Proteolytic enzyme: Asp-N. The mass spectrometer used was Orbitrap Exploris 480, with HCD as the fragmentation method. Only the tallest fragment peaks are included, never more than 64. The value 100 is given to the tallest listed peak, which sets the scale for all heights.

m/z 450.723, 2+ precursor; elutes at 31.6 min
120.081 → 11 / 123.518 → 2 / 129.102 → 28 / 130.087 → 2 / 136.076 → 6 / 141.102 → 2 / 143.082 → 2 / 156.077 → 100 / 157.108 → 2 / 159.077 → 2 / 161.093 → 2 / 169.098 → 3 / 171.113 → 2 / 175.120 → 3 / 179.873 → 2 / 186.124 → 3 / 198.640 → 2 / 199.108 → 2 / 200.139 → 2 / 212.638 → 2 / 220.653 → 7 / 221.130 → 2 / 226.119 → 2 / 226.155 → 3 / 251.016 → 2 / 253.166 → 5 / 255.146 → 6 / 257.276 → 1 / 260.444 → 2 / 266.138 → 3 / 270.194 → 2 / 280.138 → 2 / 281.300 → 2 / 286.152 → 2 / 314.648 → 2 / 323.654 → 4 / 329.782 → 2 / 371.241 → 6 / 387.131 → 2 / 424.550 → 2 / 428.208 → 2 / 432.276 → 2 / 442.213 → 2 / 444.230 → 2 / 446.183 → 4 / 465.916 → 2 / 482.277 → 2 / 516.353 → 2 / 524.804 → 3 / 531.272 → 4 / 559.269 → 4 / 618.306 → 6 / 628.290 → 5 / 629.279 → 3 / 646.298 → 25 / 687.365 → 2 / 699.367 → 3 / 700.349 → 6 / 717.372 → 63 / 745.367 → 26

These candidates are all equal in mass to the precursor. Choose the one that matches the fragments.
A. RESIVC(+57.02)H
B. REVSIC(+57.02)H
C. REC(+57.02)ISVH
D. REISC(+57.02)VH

It's C: REC(+57.02)ISVH. b and y ions matched: 3 for A, 3 for B, 9 for C and 6 for D.

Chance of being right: 99%
Assignments: 156.08 [y1] | 255.15 [y2] | 286.15 [b2] | 446.18 [b3] | 559.27 [b4] | 280.14 [b4^2] | 646.30 [b5] | 323.65 [b5^2] | 745.37 [b6] | 628.29 [b5-H2O] | 629.28 [b5-NH3] | 314.65 [b5-H2O^2] | 531.27 [a4] | 618.31 [a5] | 717.37 [a6] | 442.21 [p-NH3^2]